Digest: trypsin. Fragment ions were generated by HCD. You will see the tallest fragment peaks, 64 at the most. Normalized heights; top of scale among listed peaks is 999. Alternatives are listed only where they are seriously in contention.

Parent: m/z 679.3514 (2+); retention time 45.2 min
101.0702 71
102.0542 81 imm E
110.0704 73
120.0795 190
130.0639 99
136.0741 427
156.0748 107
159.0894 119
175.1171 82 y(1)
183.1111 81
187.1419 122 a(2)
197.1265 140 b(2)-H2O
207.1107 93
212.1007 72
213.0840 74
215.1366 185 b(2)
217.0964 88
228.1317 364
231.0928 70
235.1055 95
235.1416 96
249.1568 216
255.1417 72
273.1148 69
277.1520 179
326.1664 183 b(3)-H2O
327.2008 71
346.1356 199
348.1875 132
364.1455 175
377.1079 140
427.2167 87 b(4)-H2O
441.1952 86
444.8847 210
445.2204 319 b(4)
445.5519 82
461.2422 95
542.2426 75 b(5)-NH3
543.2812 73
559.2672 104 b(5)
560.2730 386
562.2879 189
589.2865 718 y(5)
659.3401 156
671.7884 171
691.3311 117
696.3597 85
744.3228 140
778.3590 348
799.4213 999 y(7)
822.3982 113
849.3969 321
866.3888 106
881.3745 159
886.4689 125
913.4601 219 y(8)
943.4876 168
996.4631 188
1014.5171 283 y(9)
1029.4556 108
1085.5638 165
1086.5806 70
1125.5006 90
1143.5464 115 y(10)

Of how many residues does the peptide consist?
It has 12 residues.

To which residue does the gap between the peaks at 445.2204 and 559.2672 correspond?
A difference of 114.0468 is observed; it matches asparagine (N), residue mass 114.0429.

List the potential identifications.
{"LTETNPIPETSR": "99%"}

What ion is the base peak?
At m/z 799.4213 the ion is y(7), which denotes the last 7 residues (PIPETSR), charge 1+.

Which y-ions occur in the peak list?
y1, y5, y7, y8, y9 and y10.